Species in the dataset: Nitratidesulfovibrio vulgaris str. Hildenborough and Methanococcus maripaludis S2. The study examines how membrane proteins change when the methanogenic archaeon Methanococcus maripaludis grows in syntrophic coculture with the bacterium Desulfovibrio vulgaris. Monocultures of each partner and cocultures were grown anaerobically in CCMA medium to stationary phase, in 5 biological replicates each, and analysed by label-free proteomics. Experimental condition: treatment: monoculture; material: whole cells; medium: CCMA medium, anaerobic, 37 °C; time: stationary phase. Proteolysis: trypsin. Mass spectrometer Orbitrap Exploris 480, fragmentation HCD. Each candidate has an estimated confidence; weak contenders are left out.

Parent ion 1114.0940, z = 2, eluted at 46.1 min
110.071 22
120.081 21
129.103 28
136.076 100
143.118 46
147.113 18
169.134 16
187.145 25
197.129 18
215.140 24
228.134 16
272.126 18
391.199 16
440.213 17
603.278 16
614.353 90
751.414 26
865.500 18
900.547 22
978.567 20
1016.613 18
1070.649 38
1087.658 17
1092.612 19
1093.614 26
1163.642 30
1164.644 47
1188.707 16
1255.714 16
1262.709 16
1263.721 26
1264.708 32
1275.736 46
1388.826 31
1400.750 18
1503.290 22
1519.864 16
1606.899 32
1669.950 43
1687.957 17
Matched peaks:
136.076 → Imm-Y
1275.736 → y12
1606.899 → y15
1388.826 → y13
129.103 → y1-H2O
147.113 → y1
272.126 → b3
1016.613 → y9
1087.658 → y10
1687.957 → y16-H2O
1188.707 → y11
603.278 → b6-H2O
1519.864 → y14
Candidates, best first:
1. AAEYSVSMLSTAMALKEALIK	0.90
PTMs: none
Molecular formula: C98H167N23O31S2
Calculated mass: 2226.1640 Da
Intensity explained: 34%
Cleavages seen: 9 of 20
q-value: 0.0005
From protein: Methyl-coenzyme M reductase subunit beta (mcrB, Q6LWZ9)
Residues: 124-144
Species: Methanococcus maripaludis
Neutral mass: 2226.173 Da
Peptide ends: one end was not made by the enzyme
Residues whose order the peaks leave open: A1-E3, Y4-V6, M13-I20